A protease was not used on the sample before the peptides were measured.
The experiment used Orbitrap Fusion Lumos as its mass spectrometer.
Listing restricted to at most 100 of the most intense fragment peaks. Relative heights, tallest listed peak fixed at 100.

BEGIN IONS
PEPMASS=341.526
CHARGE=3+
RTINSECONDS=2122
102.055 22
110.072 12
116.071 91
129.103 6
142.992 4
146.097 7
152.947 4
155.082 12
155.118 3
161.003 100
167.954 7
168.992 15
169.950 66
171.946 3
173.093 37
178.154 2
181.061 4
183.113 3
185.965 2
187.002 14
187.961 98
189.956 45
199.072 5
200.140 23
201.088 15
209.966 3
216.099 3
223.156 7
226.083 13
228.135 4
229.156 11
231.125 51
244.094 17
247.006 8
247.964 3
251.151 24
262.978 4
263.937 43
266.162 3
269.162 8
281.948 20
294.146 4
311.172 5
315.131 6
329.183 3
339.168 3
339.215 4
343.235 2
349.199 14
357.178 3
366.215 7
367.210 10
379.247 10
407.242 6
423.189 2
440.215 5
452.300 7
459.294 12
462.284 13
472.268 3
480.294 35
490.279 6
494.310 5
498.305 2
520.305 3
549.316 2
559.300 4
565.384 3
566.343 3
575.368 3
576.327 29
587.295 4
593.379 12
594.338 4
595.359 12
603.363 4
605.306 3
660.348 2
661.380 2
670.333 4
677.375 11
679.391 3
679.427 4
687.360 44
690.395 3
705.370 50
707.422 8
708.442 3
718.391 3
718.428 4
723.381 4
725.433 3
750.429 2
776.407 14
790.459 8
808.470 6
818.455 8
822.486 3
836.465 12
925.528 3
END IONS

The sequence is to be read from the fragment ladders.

A neutral mass of 1021.556 Da follows from the precursor at m/z 341.526 with charge 3+.

y ions in order from the C-terminus, measured from water plus a proton (19.018):
y1 116.071: +97.053 = P
y2 229.156: +113.085 = L/I
y3 366.215: +137.059 = H
y4 494.310: +128.095 = K
y5 595.359: +101.049 = T
y6 708.442: +113.083 = L/I
y7 822.486: +114.044 = N
Gap between the last y ion and the whole peptide (MH+): 200.08 = possibly A + E, or C + P

Beginning at a proton (1.007), read the b ions from the N-terminus:
b2 201.088: +200.081 = possibly A + E, or C + P
b3 315.131: +114.043 = N

These singly charged ions give only part of the sequence: {200.081}NLTKHLP. Leu and Ile weigh the same, so both are written L.

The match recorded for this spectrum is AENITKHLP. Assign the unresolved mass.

AE accounts for the 200.081 gap (calc. 200.080).
The peptide's calculated mass is 1021.556 Da.

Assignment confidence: 99%
Peaks accounted for: y1 at 116.07 | a2 at 173.09 | immonium E at 102.06 | b2 at 201.09 | b7-H2O at 776.41 | immonium H at 110.07 | y5 at 595.36 | y2 at 229.16 | y3 at 366.22 | b3 at 315.13 | y4 at 494.31 | y6 at 708.44 | b6(2+) at 329.18 | y7 at 822.49